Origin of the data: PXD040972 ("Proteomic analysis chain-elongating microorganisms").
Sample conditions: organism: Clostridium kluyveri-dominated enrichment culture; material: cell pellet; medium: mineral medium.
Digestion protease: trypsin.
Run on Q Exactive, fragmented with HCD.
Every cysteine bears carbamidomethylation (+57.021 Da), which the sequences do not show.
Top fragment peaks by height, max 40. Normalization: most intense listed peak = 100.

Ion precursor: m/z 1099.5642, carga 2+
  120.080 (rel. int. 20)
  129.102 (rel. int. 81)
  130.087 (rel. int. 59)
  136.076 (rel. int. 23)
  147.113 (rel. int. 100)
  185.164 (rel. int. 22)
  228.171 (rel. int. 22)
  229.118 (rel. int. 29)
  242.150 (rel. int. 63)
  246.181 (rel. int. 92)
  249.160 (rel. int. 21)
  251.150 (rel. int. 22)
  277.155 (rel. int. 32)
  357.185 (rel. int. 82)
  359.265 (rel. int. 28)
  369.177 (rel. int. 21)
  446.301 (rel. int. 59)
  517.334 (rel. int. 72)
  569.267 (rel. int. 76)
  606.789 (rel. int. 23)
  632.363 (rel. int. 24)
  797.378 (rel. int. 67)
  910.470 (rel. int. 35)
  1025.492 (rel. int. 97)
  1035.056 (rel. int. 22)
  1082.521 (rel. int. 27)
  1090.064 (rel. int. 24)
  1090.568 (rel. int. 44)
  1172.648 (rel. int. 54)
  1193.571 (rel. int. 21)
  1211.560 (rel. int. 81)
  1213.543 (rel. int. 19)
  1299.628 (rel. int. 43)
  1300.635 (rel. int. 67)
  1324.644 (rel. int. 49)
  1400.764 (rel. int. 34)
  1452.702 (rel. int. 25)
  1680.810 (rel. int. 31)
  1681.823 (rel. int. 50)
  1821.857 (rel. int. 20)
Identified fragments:
147.11,y1+
1025.49,b9+
246.18,y2+
357.19,b3+
129.10,y1-H2O+
1211.56,b11+
569.27,b5+
517.33,y5+
797.38,b7+
242.15,int LQ
130.09,y1-NH3+
446.30,y4+
1172.65,y11+
1681.82,b15+ isotope
1324.64,b12+
1090.57,precursor-NH3++
910.47,b8+
1400.76,y13+
1680.81,b15+
229.12,int DL
359.27,y3+
1082.52,b10+
1452.70,b13+
632.36,y6+
1090.06,precursor-H2O++
228.17,y2-H2O+
1821.86,b17-NH3+
Best candidate: EARPDLDIDGELQLDASLVK selected as M+1
Assignment confidence: fairly high, 90%
Monoisotopic mass: 2196.1274 Da
Residues whose order the peaks leave open: E1-R3, P4-D5, L6-D7